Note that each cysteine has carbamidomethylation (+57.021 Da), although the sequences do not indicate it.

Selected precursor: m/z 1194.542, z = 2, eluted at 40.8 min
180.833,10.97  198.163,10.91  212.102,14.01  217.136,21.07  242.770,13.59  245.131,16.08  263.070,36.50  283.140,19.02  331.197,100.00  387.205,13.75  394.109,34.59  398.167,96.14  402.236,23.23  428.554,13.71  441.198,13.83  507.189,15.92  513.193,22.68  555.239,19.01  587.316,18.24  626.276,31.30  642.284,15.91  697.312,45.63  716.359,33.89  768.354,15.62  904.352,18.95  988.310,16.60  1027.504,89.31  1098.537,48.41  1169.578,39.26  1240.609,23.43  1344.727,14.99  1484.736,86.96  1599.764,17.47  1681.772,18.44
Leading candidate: LMM(ox)DPNADPFAAAPVDENAAPSK (confidence 95%)
Backbone bonds with an ion: 12 of 22; Species: Flavobacterium johnsoniae; Neutral mass: 2387.069 Da
Peak identities: 331.197 (y3), 402.236 (y4), 587.316 (y6), 716.359 (y7), 1027.504 (y10), 1098.537 (y11), 1169.578 (y12), 1240.609 (y13), 1484.736 (y15), 1599.764 (y16), 245.131 (b2), 507.189 (b4), 904.352 (b8), 217.136 (a2), 212.102 (int PN), 263.070 (int M(ox)D), 283.140 (int PNA), 387.205 (int PFAA), 394.109 (int MM(ox)D), 398.167 (int DPNA), 441.198 (int PVDE), 555.239 (int PVDEN), 626.276 (int PVDENA), 642.284 (int PNADPF)

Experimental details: Derived from Flavobacterium johnsoniae UW101. The sample: strain: UW101; extract: SDS-PAGE gel bands, trypsin digest. The protease here was trypsin. Note that the instrument was Orbitrap Fusion Lumos.